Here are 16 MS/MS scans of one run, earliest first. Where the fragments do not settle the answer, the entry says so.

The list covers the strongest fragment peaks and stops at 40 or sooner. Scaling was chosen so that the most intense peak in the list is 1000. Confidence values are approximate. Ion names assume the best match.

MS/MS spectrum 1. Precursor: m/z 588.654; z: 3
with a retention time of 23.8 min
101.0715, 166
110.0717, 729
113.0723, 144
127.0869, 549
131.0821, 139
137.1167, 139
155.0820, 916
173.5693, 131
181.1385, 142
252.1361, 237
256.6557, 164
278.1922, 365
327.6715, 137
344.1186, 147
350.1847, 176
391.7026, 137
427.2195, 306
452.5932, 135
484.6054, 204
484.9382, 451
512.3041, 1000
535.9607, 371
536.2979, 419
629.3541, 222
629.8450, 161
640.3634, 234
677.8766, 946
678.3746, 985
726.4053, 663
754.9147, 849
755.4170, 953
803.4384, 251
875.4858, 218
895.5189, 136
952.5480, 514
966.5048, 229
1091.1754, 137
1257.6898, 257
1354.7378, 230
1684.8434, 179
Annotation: y_1 +R[+6.0201] = 181.1385, y_2 +P = 278.1922, y_4 +PH = 512.3041, y_4²⁺ = 256.6557, y_5 +Q = 640.3634, y_8 +AAL = 895.5189, y_9 +G = 952.5480, y_12 +PAH = 1257.6898, y_12²⁺ = 629.3541, y_13 +P = 1354.7378, y_13²⁺ = 677.8766, y_14²⁺ +P = 726.4053, y_15²⁺ +G = 754.9147, y_16²⁺ +P = 803.4384, y_16³⁺ = 535.9607, a_2 = 131.0821, PG-CO internal = 127.0869, PG internal = 155.0820, PGP internal = 252.1361, immonium Q = 101.0715, immonium H = 110.0717, y_16³⁺+i = 536.2979, y_13²⁺+i = 678.3746, y_15²⁺+i = 755.4170
First choice: GTPGPPPAHGAALQPHPR[+6.0201] (very strong)
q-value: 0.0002

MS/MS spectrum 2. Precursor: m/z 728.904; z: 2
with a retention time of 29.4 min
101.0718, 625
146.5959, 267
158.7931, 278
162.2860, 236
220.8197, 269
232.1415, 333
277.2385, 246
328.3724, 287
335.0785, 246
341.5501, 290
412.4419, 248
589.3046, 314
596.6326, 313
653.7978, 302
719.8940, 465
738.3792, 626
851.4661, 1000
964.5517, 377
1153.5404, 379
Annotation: y_8 = 738.3792, y_9 +L = 851.4661, y_10 +I = 964.5517, b_5-NH3 = 589.3046, a_1 = 101.0718, precursor-H2O²⁺ = 719.8940
First choice: QVQHILASASPSGR[+6.0201] (weak)

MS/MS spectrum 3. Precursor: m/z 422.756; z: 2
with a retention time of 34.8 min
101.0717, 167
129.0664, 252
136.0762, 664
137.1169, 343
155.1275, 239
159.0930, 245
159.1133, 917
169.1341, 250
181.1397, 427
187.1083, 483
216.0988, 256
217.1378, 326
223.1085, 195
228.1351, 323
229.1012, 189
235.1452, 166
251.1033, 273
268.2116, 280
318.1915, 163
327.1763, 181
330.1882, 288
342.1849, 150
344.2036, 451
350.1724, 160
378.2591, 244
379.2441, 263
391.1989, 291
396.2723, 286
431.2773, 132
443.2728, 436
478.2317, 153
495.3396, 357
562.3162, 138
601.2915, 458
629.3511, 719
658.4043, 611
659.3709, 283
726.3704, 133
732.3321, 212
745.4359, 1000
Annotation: y_1 +K[+8.0142] = 155.1275, y_2 +L = 268.2116, y_3 +Q = 396.2723, y_4 +V = 495.3396, y_5 +Y = 658.4043, y_6 +S = 745.4359, b_2 +VS = 187.1083, b_3 +Y = 350.1724, y_1-H2O = 137.1169, y_3-H2O = 378.2591, y_3-NH3 = 379.2441, a_2 = 159.1133, SY-CO internal = 223.1085, VQ internal = 228.1351, SY internal = 251.1033, YVQ internal = 391.1989, SYVQ internal = 478.2317, immonium Q = 101.0717, immonium Y = 136.0762
First choice: VSYVQLK[+8.0142] (very strong)
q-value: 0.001

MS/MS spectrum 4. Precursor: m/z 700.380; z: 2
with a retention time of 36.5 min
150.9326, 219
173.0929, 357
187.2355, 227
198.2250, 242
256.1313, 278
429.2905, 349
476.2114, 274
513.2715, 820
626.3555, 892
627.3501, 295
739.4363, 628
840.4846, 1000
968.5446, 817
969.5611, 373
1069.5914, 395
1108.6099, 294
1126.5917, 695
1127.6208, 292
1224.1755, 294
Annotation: y_5 = 513.2715, y_6 +L = 626.3555, y_7 +L = 739.4363, y_8 +T = 840.4846, y_9 +Q = 968.5446, y_10 +T = 1069.5914, b_2 +AT = 173.0929, y_11-H2O = 1108.6099, b_3-H2O = 256.1313
First choice: ATTGTQTLLSSGTR[+6.0201] (very strong)
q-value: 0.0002

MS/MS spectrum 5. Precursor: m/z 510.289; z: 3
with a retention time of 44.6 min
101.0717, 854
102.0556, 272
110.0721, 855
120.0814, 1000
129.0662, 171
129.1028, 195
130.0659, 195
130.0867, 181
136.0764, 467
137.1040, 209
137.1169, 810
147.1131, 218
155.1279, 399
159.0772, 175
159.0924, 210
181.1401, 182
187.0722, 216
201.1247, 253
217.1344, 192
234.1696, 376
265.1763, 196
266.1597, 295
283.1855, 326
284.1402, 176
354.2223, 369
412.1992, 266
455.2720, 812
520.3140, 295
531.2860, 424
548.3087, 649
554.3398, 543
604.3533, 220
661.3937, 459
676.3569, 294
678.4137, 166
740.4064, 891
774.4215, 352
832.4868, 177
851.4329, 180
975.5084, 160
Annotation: y_1 +K[+8.0142] = 155.1279, y_2 +Q = 283.1855, y_3 +A = 354.2223, y_4 +T = 455.2720, y_5 +V = 554.3398, y_7 +GE = 740.4064, b_2 +K[+8.0142]P = 234.1696, b_4 +WQ = 548.3087, b_5 +L = 661.3937, b_8 +QGE = 975.5084, y_1-H2O = 137.1169, y_2-H2O = 265.1763, y_2-NH3 = 266.1597, y_8-NH3 = 851.4329, b_4-NH3 = 531.2860, a_4 = 520.3140, GE-CO internal = 159.0772, GE internal = 187.0722, VT internal = 201.1247, PW internal = 284.1402, PWQ internal = 412.1992, immonium Q = 101.0717, immonium E = 102.0556, immonium W = 159.0924
First choice: K[+8.0142]PWQLQGEVTAQK[+8.0142] (very strong)
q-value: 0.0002

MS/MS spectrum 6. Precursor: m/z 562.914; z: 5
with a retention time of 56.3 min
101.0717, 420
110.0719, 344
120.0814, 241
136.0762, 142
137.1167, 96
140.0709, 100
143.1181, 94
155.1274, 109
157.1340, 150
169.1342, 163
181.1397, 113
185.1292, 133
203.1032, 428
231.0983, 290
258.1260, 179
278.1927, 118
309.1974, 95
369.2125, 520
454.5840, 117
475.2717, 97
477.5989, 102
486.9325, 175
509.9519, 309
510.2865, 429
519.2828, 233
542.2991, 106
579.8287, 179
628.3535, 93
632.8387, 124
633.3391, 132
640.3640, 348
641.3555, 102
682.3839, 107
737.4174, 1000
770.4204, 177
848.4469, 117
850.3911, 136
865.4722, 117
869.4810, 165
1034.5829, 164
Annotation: y_1 +R[+6.0201] = 181.1397, y_2 +P = 278.1927, y_5 +PQH = 640.3640, y_6 +P = 737.4174, y_6²⁺ = 369.2125, y_7 +Q = 865.4722, y_10²⁺ +PPV = 579.8287, y_11²⁺ +P = 628.3535, b_2 +TE = 231.0983, b_11²⁺ = 632.8387, b_12³⁺ +P = 454.5840, b_13³⁺ +P = 486.9325, b_14³⁺ +P = 519.2828, y_7-NH3 = 848.4469, a_2 = 203.1032, immonium Q = 101.0717, immonium H = 110.0719, b_11²⁺+i = 633.3391
First choice: TEEQGIPR[+6.0201]PLHPPPPPPVQPPQHPR[+6.0201] (strong)
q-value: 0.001

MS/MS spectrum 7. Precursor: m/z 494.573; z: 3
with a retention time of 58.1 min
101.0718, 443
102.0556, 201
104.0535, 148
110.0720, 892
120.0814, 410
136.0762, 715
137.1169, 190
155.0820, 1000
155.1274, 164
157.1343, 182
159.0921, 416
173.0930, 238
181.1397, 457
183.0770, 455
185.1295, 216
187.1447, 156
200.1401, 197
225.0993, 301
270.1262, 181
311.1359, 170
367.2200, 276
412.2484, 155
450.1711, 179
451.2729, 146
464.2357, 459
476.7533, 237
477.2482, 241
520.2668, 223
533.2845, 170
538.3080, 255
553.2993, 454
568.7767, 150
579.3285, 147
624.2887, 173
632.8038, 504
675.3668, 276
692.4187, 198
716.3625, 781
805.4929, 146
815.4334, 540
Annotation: y_1 +R[+6.0201] = 181.1397, y_2 +W = 367.2200, y_3 +W = 553.2993, y_4 +Y = 716.3625, y_5 +V = 815.4334, y_6²⁺ +H = 476.7533, y_7²⁺ +S = 520.2668, y_8-NH3²⁺ = 568.7767, y_9-NH3²⁺ = 632.8038, b_2-H2O = 183.0770, b_3-H2O = 311.1359, a_1 = 102.0556, a_2 = 173.0930, SH internal = 225.0993, immonium Q = 101.0718, immonium H = 110.0720, immonium Y = 136.0762, immonium W = 159.0921
First choice: EAQNSHVYWWR[+6.0201] (very strong)
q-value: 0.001

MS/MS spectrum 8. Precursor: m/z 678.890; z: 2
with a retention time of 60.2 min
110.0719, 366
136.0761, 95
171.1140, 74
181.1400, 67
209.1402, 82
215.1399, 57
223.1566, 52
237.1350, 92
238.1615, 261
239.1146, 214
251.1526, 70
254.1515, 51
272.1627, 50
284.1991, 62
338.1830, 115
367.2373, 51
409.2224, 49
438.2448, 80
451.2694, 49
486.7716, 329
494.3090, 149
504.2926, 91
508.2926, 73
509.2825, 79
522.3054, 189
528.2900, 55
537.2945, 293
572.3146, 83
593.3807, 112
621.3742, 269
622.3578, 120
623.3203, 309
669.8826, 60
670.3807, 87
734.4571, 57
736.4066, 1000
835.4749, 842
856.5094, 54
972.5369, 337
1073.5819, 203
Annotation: y_1 +R[+6.0201] = 181.1400, y_2 +G = 238.1615, y_4 +AE = 438.2448, y_5 +A = 509.2825, y_6 +N = 623.3203, y_7 +L = 736.4066, y_8 +V = 835.4749, y_9 +H = 972.5369, y_9²⁺ = 486.7716, y_10 +T = 1073.5819, y_10²⁺ = 537.2945, b_2 +LG = 171.1140, b_3 +I = 284.1991, b_5 +TH = 522.3054, b_6 +V = 621.3742, b_7 +L = 734.4571, y_10-H2O²⁺ = 528.2900, b_4-H2O = 367.2373, b_5-H2O = 504.2926, b_9-H2O²⁺ = 451.2694, a_5 = 494.3090, a_6 = 593.3807, precursor-H2O²⁺ = 669.8826, precursor-NH3²⁺ = 670.3807, HV-CO internal = 209.1402, IT internal = 215.1399, HV internal = 237.1350, TH internal = 239.1146, GIT-H2O internal = 254.1515, GIT internal = 272.1627, THV internal = 338.1830, GITH internal = 409.2224, immonium H = 110.0719
First choice: LGITHVLNAAEGR[+6.0201] (very strong)
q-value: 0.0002

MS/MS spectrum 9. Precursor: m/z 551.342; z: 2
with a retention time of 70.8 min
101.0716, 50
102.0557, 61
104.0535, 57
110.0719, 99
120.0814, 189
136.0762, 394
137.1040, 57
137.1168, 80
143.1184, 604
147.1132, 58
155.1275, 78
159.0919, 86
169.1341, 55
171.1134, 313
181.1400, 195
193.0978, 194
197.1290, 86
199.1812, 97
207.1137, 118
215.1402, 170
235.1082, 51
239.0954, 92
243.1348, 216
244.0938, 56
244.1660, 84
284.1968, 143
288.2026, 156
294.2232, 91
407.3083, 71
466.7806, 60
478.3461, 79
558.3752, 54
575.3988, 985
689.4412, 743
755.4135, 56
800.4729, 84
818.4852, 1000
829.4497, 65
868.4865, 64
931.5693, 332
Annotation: y_1 +R[+6.0201] = 181.1400, y_2 +L = 294.2232, y_3 +L = 407.3083, y_4 +A = 478.3461, y_5 +P = 575.3988, y_5²⁺ = 288.2026, y_6 +N = 689.4412, y_7 +E = 818.4852, y_8 +I = 931.5693, b_2 +GL = 171.1134, b_3 +I = 284.1968, y_5-NH3 = 558.3752, y_7-H2O = 800.4729, a_2 = 143.1184, IE-CO internal = 215.1402, IE internal = 243.1348, EN internal = 244.0938, immonium E = 102.0557
First choice: GLIENPALLR[+6.0201] (very strong)
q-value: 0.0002

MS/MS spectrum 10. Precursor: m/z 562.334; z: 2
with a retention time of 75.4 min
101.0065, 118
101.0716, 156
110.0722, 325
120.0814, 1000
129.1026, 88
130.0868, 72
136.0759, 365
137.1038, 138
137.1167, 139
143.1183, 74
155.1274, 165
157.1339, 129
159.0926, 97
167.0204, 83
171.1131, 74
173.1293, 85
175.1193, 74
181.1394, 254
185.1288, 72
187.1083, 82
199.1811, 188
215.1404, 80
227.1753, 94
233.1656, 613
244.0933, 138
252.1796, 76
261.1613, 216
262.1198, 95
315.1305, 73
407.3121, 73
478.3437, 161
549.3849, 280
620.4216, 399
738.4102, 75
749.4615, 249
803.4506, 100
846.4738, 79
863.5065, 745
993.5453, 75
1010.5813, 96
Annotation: y_1 +R[+6.0201] = 181.1394, y_3 +II = 407.3121, y_4 +A = 478.3437, y_5 +A = 549.3849, y_6 +A = 620.4216, y_7 +E = 749.4615, y_8 +N = 863.5065, y_9 +F = 1010.5813, b_2 +LF = 261.1613, y_8-NH3 = 846.4738, y_9-NH3 = 993.5453, a_2 = 233.1656, AI-CO internal = 157.1339, AI internal = 185.1288, II-CO internal = 199.1811, II internal = 227.1753, NE internal = 244.0933, FN internal = 262.1198, NEA internal = 315.1305, immonium F = 120.0814
First choice: LFNEAAAIIR[+6.0201] (very strong)
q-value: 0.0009

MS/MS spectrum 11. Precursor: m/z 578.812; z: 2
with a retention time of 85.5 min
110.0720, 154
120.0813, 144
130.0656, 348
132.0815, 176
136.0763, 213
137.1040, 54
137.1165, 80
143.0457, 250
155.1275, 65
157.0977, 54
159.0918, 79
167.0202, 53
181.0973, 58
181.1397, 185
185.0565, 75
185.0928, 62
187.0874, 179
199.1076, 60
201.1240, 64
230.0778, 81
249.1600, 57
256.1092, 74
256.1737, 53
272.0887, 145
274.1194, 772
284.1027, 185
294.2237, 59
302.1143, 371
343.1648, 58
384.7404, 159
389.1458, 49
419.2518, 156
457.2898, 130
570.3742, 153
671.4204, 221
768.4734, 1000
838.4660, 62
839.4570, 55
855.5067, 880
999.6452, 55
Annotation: y_1 +R[+6.0201] = 181.1397, y_2 +I = 294.2237, y_3 +Y = 457.2898, y_4 +L = 570.3742, y_5 +T = 671.4204, y_6 +P = 768.4734, y_6²⁺ = 384.7404, y_7 +S = 855.5067, b_2 +DW = 302.1143, b_3 +S = 389.1458, y_7-H2O²⁺ = 419.2518, b_2-H2O = 284.1027, a_2 = 274.1194, SP-CO internal = 157.0977, PT-H2O internal = 181.0973, SP internal = 185.0928, PT internal = 199.1076, immonium Y = 136.0763, immonium W = 159.0918
First choice: DWSPTLYIR[+6.0201] (very strong)
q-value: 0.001

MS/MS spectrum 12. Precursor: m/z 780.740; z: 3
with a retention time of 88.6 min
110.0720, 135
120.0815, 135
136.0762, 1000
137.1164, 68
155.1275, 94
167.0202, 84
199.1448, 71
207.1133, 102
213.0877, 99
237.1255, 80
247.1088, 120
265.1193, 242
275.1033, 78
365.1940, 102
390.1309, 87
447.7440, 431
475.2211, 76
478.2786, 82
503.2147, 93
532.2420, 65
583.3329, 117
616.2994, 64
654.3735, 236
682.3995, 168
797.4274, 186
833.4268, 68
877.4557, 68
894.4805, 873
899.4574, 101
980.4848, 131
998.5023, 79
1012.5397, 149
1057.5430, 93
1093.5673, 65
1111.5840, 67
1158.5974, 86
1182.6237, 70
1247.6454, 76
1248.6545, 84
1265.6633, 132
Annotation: y_1 +K[+8.0142] = 155.1275, y_5 = 583.3329, y_6 +V = 682.3995, y_7 +D = 797.4274, y_8 +P = 894.4805, y_8²⁺ = 447.7440, y_9 +Y = 1057.5430, y_10 +T = 1158.5974, b_8 = 998.5023, b_9 +L = 1111.5840, b_10 +A = 1182.6237, y_1-H2O = 137.1164, y_8-NH3 = 877.4557, b_2-H2O = 275.1033, b_3-H2O = 390.1309, b_4-H2O = 503.2147, b_5-H2O = 616.2994, b_8-H2O = 980.4848, b_9-H2O = 1093.5673, b_11-H2O = 1265.6633, a_2 = 265.1193, PD internal = 213.0877, VHQ internal = 365.1940, YPDV internal = 475.2211, IVHQ internal = 478.2786, immonium H = 110.0720, immonium Y = 136.0762
First choice: EYDLIVHQLATYPDVNNSIK[+8.0142] (strong)
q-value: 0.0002

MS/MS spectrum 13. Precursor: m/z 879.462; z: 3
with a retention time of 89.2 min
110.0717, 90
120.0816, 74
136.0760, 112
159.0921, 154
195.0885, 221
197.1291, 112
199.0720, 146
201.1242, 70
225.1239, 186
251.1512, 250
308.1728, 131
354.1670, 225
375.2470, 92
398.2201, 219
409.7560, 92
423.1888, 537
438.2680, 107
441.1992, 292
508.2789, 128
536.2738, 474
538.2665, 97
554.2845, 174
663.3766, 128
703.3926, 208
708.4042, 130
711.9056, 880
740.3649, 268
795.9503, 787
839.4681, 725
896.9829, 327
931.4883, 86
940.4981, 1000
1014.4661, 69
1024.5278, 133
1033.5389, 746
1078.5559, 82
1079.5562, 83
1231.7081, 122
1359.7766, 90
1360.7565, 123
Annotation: y_3 +PPR[+6.0201] = 375.2470, y_7²⁺ = 409.7560, y_8²⁺ +G = 438.2680, y_13²⁺ = 663.3766, y_14²⁺ +P = 711.9056, y_16²⁺ +PA = 795.9503, y_17²⁺ +S = 839.4681, y_18²⁺ +D = 896.9829, y_19²⁺ +S = 940.4981, y_20²⁺ +W = 1033.5389, y_14-NH3²⁺ = 703.3926, y_19-H2O²⁺ = 931.4883, y_20-H2O²⁺ = 1024.5278, b_2-NH3 = 225.1239, b_3-NH3 = 354.1670, b_4-NH3 = 441.1992, b_5-NH3 = 554.2845, b_6-NH3 = 740.3649, SL internal = 201.1242, immonium W = 159.0921
First choice: QLESLWSDSPAPPGPQAGPPSR[+6.0201]PPR[+6.0201] (strong)
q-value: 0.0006

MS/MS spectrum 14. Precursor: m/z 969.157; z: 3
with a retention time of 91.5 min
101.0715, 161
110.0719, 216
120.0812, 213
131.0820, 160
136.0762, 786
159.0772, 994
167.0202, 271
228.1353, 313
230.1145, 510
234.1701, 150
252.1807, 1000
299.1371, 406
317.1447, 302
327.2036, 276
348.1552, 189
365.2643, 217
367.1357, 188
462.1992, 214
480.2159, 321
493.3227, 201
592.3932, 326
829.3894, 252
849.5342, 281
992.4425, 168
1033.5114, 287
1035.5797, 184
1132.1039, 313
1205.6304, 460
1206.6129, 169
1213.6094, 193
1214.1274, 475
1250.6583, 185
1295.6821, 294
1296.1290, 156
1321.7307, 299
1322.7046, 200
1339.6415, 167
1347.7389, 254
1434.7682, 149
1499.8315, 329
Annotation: y_2 +PK[+8.0142] = 252.1807, y_3 +L = 365.2643, y_4 +Q = 493.3227, y_5 +V = 592.3932, y_8 +SAV = 849.5342, y_10 +GE = 1035.5797, y_13 +ATN = 1321.7307, y_21²⁺ = 1132.1039, y_22²⁺ +Y = 1213.6094, b_2 +TG = 159.0772, b_3 +A = 230.1145, b_4 +S = 317.1447, b_5 +Y = 480.2159, y_2-H2O = 234.1701, b_4-H2O = 299.1371, b_5-H2O = 462.1992, a_2 = 131.0820, VQ internal = 228.1353, VVQ internal = 327.2036, immonium Q = 101.0715, immonium H = 110.0719, immonium Y = 136.0762
First choice: TGASYYGEQTLHYIATNGESAVVQLPK[+8.0142] (very strong)
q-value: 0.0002

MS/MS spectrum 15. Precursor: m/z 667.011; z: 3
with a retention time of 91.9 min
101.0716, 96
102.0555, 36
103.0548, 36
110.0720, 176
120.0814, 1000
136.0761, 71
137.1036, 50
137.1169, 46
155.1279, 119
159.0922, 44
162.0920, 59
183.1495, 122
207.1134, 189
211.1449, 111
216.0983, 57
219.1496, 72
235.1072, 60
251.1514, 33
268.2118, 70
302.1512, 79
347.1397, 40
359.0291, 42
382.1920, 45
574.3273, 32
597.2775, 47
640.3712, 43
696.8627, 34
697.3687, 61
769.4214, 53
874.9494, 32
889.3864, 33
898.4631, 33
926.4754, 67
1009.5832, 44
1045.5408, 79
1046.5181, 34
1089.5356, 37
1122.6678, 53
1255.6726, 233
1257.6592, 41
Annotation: y_1 +K[+8.0142] = 155.1279, y_2 +I = 268.2118, y_6 = 640.3712, y_7 +E = 769.4214, y_8 +E = 898.4631, y_9 +F = 1045.5408, y_11 +PI = 1255.6726, y_12²⁺ +H = 696.8627, y_16²⁺ = 926.4754, b_2 +FS = 235.1072, y_1-H2O = 137.1169, a_2 = 207.1134, PI-CO internal = 183.1495, PI internal = 211.1449, SQ internal = 216.0983, LH internal = 251.1514, SQM internal = 347.1397, MLH internal = 382.1920, immonium Q = 101.0716, immonium E = 102.0555, immonium H = 110.0720, immonium F = 120.0814
First choice: FSQMLHPIFEEASDVIK[+8.0142] (very strong)
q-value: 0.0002

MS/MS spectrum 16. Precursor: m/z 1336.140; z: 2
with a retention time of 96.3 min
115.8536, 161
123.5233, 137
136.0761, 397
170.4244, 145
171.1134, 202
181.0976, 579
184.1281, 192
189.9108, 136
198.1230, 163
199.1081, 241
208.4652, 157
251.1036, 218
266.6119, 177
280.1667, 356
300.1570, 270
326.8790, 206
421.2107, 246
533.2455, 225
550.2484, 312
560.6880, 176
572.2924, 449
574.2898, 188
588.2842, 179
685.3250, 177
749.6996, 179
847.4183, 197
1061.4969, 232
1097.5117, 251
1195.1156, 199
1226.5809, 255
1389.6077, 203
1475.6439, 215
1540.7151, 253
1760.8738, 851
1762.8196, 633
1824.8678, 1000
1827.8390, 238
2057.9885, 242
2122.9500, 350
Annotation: y_4 = 572.2924, y_8 = 1097.5117, y_9 +E = 1226.5809, y_15 = 1824.8678, y_18²⁺ +PTV = 1061.4969, b_2 +YS = 251.1036, b_4 +IG = 421.2107, b_5 +E = 550.2484, b_8 +PTV = 847.4183, IGE internal = 300.1570, immonium Y = 136.0761
First choice: YSIGEPTVPSTLAEEFTYNPFM[+15.9949]R[+6.0201] (strong)
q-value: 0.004

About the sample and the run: The sample was prepared from Homo sapiens. Quantitative proteomic characterization of stomach (gastric) cancer cell lines using a SILAC-labelled reference proteome as an internal standard. Several gastric cancer cell lines (SNU-1, SNU-5, SNU-16, MKN-45, MKN-74) were analysed with replicates and peptide fractionation. Sample conditions: strain: SNU-16; material: cells; health: stomach cancer; fraction: fraction 6. enzyme=trypsin. For these measurements the instrument was Q Exactive and fragmentation was done by HCD.